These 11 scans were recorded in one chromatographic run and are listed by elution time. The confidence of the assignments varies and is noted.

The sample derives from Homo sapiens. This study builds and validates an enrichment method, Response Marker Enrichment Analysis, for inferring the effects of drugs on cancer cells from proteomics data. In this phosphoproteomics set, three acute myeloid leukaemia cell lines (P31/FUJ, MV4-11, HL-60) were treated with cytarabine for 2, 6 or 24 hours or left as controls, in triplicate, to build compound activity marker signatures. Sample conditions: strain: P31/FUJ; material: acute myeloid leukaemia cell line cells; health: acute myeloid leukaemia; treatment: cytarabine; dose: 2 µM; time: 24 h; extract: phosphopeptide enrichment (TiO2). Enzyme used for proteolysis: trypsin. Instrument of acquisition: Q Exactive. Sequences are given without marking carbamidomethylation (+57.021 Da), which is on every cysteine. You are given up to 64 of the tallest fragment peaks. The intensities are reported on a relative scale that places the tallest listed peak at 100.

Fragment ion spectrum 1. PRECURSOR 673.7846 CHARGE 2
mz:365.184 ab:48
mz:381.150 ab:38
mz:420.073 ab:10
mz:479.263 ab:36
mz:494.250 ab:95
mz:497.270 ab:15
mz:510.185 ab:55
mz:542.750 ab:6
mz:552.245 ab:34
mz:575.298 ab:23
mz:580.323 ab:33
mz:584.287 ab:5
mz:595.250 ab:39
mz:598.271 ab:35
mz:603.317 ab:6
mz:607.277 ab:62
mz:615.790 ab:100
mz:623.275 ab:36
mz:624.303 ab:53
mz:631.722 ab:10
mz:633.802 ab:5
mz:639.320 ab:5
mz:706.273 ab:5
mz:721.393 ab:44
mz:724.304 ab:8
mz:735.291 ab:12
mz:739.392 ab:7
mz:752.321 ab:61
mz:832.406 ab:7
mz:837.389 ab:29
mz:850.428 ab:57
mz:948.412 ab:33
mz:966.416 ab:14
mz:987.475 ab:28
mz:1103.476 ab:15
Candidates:
  NEHELEPSS[Phospho]PK - 70%
  NEHELEPS[Phospho]SPK - 30%
Positional isomers that this scan does not fully resolve.
Measured neutral mass: 1345.555 Da
Fragment matches under the best match: 752.321: b6; 510.185: b4; 595.250: y5; 381.150: b3; 623.275: b5; 552.245: y9^2; 948.412: y8-H2O; 837.389: y7; 497.270: y5-H3PO4; 1103.476: y9; 966.416: y8; 735.291: b6-NH3; 724.304: y6; 739.392: y7-H3PO4; 706.273: y6-H2O

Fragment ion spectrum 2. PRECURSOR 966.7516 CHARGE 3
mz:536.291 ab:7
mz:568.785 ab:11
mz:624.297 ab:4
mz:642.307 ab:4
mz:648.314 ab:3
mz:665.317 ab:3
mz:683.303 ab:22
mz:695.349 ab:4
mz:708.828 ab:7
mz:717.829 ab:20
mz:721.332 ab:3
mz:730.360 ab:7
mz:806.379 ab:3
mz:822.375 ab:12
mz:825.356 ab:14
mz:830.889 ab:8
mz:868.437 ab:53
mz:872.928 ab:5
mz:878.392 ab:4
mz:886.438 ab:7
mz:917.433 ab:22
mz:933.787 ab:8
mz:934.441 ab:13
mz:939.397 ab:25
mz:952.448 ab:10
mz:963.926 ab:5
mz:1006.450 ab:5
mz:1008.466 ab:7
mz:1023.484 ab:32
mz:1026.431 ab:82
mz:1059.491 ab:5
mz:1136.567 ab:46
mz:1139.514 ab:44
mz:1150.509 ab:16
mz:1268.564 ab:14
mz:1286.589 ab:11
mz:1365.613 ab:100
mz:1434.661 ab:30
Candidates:
  KNSVHEQEAINS[Phospho]DPELSNCENFQK isolated at M+1 - 99%
Monoisotopic mass: 2896.2335 Da | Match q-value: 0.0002 | Measured neutral mass: 2897.233 Da (M+1 peak)
Fragment matches: 1365.613: y11; 1026.431: y8; 1136.567: b10; 1139.514: y9; 1023.484: b9; 1434.661: b13-H3PO4; 939.397: y7; 683.303: y11^2; 717.829: b13-H3PO4^2; 1268.564: y10; 825.356: y6; 934.441: b8-H2O; 568.785: b10^2; 952.448: b8; 830.889: b15-H3PO4^2; 1006.450: b9-NH3; 695.349: b6; 665.317: y5; 806.379: b7-NH3

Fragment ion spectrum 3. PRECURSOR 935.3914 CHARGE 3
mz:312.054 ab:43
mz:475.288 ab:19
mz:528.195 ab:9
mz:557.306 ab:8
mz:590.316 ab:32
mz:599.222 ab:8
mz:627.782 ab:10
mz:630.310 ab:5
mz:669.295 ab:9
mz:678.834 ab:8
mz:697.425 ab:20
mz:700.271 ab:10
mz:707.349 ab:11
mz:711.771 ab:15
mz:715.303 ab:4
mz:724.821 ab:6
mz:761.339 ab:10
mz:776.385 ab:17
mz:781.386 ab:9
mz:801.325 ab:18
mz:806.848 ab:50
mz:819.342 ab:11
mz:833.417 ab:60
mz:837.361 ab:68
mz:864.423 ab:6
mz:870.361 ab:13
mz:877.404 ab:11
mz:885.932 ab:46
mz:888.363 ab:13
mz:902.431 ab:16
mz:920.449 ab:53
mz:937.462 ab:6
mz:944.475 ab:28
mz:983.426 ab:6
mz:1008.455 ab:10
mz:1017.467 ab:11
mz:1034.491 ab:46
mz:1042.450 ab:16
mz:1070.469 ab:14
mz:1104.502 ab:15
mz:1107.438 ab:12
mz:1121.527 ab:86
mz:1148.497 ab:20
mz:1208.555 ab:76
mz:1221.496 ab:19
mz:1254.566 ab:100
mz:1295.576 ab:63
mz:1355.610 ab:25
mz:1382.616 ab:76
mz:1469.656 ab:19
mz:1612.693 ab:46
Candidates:
  APPS[Phospho]PSTTSSNNNSSSSSNSGWDQLSK - 80%
  APPSPS[Phospho]TTSSNNNSSSSSNSGWDQLSK - 10%
Positional isomers that this scan does not fully resolve.
Measured neutral mass: 2803.152 Da
Fragment matches under the best match: 1121.527: y10; 1382.616: y13; 1208.555: y11; 1295.576: y12; 833.417: y7; 920.449: y8; 1034.491: y9; 590.316: y5; 1469.656: y14; 475.288: y4; 801.325: b8-H2O; 902.431: y8-H2O; 1104.502: y10-NH3; 1107.438: b11; 1017.467: y9-NH3; 700.271: b7-H2O; 599.222: b6-H2O

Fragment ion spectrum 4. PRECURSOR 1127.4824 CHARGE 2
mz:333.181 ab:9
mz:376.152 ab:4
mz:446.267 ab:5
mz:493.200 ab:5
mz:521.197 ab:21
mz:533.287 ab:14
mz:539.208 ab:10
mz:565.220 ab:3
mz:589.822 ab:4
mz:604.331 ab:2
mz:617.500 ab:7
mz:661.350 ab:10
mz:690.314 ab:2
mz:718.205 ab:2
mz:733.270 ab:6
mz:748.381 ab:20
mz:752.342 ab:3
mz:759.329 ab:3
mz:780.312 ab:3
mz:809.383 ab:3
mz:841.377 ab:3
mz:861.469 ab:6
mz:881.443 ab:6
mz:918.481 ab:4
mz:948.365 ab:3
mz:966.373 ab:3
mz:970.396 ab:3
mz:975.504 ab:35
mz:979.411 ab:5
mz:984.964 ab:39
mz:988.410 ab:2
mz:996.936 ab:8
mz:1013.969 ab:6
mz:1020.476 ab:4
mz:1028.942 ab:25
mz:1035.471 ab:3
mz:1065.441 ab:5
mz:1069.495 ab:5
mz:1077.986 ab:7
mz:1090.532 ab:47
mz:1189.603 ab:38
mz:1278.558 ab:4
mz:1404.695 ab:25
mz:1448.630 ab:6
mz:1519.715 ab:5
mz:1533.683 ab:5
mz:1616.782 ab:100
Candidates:
  EGPGS[Phospho]EPDSQVDGGLSGASLGEK isolated at M+1 - 99%
Monoisotopic mass: 2251.9482 Da | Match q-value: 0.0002 | Measured neutral mass: 2252.950 Da (M+1 peak)
Fragment matches: 1616.782: y17; 1090.532: y12; 984.964: y21-H3PO4^2; 1189.603: y13; 975.504: y11; 1404.695: y15; 748.381: y8; 533.287: y5; 661.350: y7; 539.208: b6-H3PO4; 333.181: y3; 1077.986: precursor-H3PO4^2; 861.469: y9; 1519.715: y16; 1065.441: b11-H3PO4; 446.267: y4; 918.481: y10; 966.373: b10-H3PO4; 604.331: y6

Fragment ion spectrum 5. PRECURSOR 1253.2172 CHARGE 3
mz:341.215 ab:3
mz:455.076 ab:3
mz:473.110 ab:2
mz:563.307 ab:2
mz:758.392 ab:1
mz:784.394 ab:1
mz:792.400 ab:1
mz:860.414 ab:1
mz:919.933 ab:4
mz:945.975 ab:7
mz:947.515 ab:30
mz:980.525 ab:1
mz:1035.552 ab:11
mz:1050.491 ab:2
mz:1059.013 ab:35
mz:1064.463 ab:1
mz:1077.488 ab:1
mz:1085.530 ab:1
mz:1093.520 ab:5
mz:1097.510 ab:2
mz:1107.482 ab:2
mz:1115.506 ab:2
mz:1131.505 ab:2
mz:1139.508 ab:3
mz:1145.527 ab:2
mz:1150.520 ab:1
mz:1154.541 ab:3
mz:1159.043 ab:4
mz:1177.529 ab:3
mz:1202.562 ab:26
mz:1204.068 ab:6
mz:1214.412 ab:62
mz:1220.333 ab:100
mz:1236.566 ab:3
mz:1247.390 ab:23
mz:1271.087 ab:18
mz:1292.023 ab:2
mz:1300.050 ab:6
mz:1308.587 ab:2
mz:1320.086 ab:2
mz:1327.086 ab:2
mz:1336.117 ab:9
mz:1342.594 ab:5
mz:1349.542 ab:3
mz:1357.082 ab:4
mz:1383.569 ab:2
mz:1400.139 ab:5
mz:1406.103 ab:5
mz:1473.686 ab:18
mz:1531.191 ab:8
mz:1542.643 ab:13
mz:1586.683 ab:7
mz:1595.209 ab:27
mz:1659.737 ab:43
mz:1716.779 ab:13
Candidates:
  NLLEENFEEHSMS[Phospho]PEREMGNENIPSTVSTISR isolated at M+1 - 85%
Monoisotopic mass: 3755.6444 Da | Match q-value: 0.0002 | Measured neutral mass: 3756.630 Da (M+1 peak)
Fragment matches: 1659.737: y29-H3PO4^2; 1059.013: y19^2; 947.515: y9; 1595.209: y28-H3PO4^2; 1202.562: y22-H3PO4^2; 1473.686: y26-H3PO4^2; 1271.087: y23-H3PO4^2; 1542.643: b13-H3PO4; 945.975: y17^2; 1300.050: b22-H3PO4^2; 1342.594: b11; 1093.520: y20-H3PO4^2; 1400.139: y25-H3PO4^2; 1159.043: y21-H3PO4^2; 341.215: b3; 1320.086: y23^2; 1292.023: b21^2; 563.307: y5; 1050.491: y19-NH3^2; 860.414: b7

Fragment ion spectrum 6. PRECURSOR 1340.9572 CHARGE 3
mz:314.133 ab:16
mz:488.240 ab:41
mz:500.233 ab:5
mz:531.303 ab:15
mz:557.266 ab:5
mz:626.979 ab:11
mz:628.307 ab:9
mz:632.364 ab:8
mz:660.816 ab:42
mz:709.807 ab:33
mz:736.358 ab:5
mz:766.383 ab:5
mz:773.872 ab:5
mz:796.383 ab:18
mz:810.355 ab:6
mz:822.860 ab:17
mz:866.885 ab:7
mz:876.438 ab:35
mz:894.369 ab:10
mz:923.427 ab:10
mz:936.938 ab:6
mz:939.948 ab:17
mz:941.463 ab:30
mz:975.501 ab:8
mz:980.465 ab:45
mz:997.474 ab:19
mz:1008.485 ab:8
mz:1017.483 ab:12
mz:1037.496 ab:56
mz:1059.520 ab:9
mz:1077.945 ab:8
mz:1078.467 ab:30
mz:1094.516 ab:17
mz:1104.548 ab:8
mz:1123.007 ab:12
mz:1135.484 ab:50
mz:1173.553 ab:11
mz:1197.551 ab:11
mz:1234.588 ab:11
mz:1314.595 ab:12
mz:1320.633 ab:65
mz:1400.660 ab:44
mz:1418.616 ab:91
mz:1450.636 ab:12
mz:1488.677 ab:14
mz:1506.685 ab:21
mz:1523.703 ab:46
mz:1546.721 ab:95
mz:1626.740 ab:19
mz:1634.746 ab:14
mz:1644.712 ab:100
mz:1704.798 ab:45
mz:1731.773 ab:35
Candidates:
  QSHFPETLGPPSASSPESPVLAASPEPWGPSPAAS[Phospho]PESR isolated at M+2 - 90%
Monoisotopic mass: 4017.8422 Da | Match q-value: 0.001 | Measured neutral mass: 4019.850 Da (M+2 peak)
Fragment matches: 1644.712: y15; 1546.721: y15-H3PO4; 1418.616: y13; 1320.633: y13-H3PO4; 1037.496: y11-H3PO4; 1135.484: y11; 1523.703: b15; 980.465: b9-NH3; 1704.798: y17-H3PO4; 660.816: y13-H3PO4^2; 488.240: y4; 1731.773: b17-H2O; 709.807: y13^2; 1078.467: y10; 1506.685: b15-NH3; 997.474: b9; 796.383: y8-H3PO4; 822.860: y15^2; 1094.516: b10; 314.133: SPE internal; 1173.553: b11-H2O; 894.369: y8; 923.427: b8-NH3; 628.307: y6-H3PO4; 1008.485: b20-NH3^2; 866.885: b17-NH3^2; 810.355: b7-NH3; 500.233: b4; 773.872: y15-H3PO4^2; 557.266: y5-H3PO4

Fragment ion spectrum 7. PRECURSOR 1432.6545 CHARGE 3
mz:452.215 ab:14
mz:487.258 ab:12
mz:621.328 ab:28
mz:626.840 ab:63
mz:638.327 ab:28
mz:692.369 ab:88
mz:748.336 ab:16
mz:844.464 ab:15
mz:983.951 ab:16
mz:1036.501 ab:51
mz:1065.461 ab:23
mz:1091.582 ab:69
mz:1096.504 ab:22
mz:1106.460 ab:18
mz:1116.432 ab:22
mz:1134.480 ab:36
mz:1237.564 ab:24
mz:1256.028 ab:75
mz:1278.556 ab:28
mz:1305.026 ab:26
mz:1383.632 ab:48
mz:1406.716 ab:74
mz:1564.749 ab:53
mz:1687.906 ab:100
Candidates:
  KKAPEPEEEIEEVEES[Phospho]EDEGEDPALDSLSQAIAFQQAK isolated at M+1 - 60%
Measured neutral mass: 4294.942 Da (M+1 peak)
Fragment matches: 1687.906: y16; 692.369: y6; 1256.028: y23-H2O^2; 1406.716: y13; 1091.582: y10; 621.328: y5; 844.464: y16^2

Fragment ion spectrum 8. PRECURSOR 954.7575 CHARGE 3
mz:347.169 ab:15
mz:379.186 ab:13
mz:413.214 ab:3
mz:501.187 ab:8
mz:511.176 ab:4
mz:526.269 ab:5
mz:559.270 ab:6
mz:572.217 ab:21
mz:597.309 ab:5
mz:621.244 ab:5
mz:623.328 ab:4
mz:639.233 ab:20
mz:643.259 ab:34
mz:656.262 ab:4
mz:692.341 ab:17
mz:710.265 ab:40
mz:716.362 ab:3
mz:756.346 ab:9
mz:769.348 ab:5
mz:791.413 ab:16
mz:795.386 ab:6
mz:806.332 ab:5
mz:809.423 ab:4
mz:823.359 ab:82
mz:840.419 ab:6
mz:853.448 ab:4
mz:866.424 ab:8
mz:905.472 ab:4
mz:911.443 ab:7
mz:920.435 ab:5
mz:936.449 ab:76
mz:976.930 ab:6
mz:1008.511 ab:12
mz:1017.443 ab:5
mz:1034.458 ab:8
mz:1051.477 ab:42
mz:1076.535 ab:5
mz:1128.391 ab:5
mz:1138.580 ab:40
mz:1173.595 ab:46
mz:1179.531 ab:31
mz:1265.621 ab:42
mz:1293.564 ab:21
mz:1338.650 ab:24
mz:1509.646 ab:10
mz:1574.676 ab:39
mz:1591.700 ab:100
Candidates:
  HEDEQALLDQNSQT[Phospho]PPPSPFSVQAF - 50%
  HEDEQALLDQNS[Phospho]QTPPPSPFSVQAF - 35%
Positional isomers that this scan does not fully resolve.
Measured neutral mass: 2861.251 Da
Fragment matches under the best match: 1591.700: b14-H3PO4; 823.359: b7; 936.449: b8; 1173.595: y11; 1051.477: b9; 710.265: b6; 1179.531: b10; 1293.564: b11; 639.233: b5; 347.169: y3-H2O; 1034.458: b9-NH3; 1076.535: y10; 806.332: b7-NH3; 526.269: PPSPF internal; 511.176: b4

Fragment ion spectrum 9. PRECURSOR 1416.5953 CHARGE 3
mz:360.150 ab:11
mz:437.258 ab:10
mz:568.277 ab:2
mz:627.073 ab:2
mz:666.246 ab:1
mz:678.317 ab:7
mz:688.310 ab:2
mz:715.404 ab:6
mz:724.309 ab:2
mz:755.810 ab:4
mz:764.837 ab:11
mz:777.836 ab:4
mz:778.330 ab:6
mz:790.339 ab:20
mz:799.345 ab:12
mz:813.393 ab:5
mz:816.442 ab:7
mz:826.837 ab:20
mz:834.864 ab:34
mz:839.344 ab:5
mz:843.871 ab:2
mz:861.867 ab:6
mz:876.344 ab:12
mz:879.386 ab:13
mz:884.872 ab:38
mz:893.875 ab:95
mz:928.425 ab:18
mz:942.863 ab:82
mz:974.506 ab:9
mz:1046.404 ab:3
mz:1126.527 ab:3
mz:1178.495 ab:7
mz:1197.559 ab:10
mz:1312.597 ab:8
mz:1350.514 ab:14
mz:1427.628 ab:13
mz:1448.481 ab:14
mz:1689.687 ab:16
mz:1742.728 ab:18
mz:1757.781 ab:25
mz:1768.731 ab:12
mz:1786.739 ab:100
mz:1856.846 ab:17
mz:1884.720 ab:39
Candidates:
  LGLGIDEDDPTADDTSAAVTEEM[Oxidation]PPLEGDDDTS[Phospho]RMEEVD isolated at M+1 - 60%
  LGLGIDEDDPTADDTSAAVTEEM[Oxidation]PPLEGDDDT[Phospho]SRMEEVD isolated at M+1 - 30%
Positional isomers that this scan does not fully resolve.
Measured neutral mass: 4246.764 Da (M+1 peak)
Fragment matches under the best match: 1786.739: y16-H3PO4; 893.875: y16-H3PO4^2; 942.863: y16^2; 1884.720: y16; 1757.781: b18; 928.425: b9; 1856.846: b19; 1689.687: y15-H3PO4; 1448.481: y12; 1350.514: y12-H3PO4; 1427.628: b14; 1197.559: b12; 1312.597: b13; 778.330: y6; 813.393: b8; 1126.527: b11; 1046.404: y8

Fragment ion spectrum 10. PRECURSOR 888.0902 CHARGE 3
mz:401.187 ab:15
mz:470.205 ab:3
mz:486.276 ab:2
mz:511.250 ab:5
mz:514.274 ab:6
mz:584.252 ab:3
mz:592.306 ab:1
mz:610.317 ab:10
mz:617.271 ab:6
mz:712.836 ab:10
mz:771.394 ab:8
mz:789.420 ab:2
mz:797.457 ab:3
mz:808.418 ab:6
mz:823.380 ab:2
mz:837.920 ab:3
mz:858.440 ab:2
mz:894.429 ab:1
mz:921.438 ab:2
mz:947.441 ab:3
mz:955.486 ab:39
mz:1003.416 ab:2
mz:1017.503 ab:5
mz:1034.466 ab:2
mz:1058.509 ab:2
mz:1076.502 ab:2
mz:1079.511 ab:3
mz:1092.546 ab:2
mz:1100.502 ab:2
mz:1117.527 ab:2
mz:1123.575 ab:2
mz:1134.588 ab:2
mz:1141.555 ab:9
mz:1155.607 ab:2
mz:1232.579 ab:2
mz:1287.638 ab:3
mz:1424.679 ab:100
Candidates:
  SM[Oxidation]S[Phospho]LIPTSPQVPGEWPSPEELGAR isolated at M+1 - 40%
  S[Phospho]M[Oxidation]SLIPTSPQVPGEWPSPEELGAR isolated at M+1 - 40%
  SM[Oxidation]SLIPTS[Phospho]PQVPGEWPSPEELGAR isolated at M+1 - 10%
Positional isomers that this scan does not fully resolve.
Measured neutral mass: 2661.249 Da (M+1 peak)
Fragment matches under the best match: 1424.679: y13; 955.486: y9; 712.836: y13^2; 610.317: PTSPQV internal; 1141.555: y10; 771.394: y7; 511.250: PTSPQ internal; 1017.503: y19^2; 470.205: PGEW internal; 858.440: y8; 1123.575: y10-H2O

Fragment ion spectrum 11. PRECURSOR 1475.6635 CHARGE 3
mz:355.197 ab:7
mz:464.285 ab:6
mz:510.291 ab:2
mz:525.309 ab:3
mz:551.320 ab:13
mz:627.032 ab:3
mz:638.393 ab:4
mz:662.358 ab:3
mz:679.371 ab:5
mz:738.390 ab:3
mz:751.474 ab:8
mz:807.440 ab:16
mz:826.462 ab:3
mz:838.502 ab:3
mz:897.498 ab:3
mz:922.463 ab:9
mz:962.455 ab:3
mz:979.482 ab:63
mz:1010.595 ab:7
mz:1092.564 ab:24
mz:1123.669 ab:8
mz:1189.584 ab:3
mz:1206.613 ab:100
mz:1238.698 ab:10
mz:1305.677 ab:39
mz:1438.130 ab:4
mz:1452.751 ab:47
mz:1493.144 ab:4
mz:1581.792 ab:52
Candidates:
  TASIKPEVALLDTQDMENMS[Phospho]DDDGWEFVNLGDQQSFGIK isolated at M+1 - 60%
  TASIKPEVALLDT[Phospho]QDMENMSDDDGWEFVNLGDQQSFGIK isolated at M+1 - 25%
Positional isomers that this scan does not fully resolve.
Measured neutral mass: 4423.969 Da (M+1 peak)
Fragment matches under the best match: 1206.613: y11; 979.482: y9; 1581.792: y14; 1452.751: y13; 1305.677: y12; 1092.564: y10; 807.440: y7; 551.320: y5; 1238.698: b12; 922.463: y8; 1123.669: b11; 355.197: b4-H2O; 1010.595: b10; 464.285: y4; 679.371: y6; 897.498: b9; 962.455: y9-NH3; 1189.584: y11-NH3; 662.358: y6-NH3; 826.462: b8; 510.291: PEVAL internal